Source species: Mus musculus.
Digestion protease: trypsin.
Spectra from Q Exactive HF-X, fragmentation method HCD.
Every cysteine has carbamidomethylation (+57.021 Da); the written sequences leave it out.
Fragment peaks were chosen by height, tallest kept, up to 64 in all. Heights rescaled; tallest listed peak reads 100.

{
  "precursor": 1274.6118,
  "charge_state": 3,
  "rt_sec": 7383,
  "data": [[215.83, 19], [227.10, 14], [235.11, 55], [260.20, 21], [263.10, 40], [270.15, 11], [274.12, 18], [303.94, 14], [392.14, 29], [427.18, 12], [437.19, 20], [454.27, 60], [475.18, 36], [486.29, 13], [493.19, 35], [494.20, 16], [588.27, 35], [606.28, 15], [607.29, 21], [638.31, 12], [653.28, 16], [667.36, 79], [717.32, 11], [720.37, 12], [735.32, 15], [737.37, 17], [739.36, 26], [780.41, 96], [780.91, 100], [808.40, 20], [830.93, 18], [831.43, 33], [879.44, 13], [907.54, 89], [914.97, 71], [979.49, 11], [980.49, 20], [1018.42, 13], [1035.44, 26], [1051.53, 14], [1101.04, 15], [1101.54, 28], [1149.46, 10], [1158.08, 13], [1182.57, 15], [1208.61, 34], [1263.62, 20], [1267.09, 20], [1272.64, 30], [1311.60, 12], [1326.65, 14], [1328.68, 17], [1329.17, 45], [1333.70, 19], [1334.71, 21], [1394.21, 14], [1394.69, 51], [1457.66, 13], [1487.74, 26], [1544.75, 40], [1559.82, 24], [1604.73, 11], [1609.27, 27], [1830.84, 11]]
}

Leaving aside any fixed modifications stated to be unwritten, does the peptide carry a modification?
None.

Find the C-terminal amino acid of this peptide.
The residue is lysine (K).

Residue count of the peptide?
Residue count: 33.

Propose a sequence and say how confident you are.
DFETLENWMLQTLNEEPATPEPEAEPPRAPELK
Est. probability: 99%
Competing matches: none found

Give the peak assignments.
- internal EP, 227.10
- a2, 235.11
- y2, 260.20
- b2, 263.10
- internal PAT, 270.15
- b3, 392.14
- internal EEPA, 427.18
- y8^2+, 454.27
- b4-H2O, 475.18
- y4, 486.29
- b4, 493.19
- b5-H2O, 588.27
- b5, 606.28
- internal PEPEAE, 653.28
- y12^2+, 667.36
- b6, 735.32
- y14^2+, 780.41
- y14^2+ M+1, 780.91
- y15^2+, 830.93
- y15^2+ M+1, 831.43
- y8, 907.54
- y17^2+, 914.97
- y18^2+, 979.49
- b8-NH3, 1018.42
- b8, 1035.44
- y20^2+, 1101.04
- y20^2+ M+1, 1101.54
- b9-NH3, 1149.46
- y23-NH3^2+, 1263.62
- y24^2+, 1328.68
- y24^2+ M+1, 1329.17
- y12, 1333.70
- y12 M+1, 1334.71
- y25^2+, 1394.21
- y14, 1559.82
- b13-NH3, 1604.73
Another precursor seems to contribute: LCYVALDFEQEMATAASSSSLEK, 2+, precursor 1275.60. Ions: b2 274.12, b3 437.19, b5 607.29, b6 720.37, y7 737.37, y8 808.40, y9 879.44, y10 980.49, y11 1051.53, y12 1182.57, y13 1311.60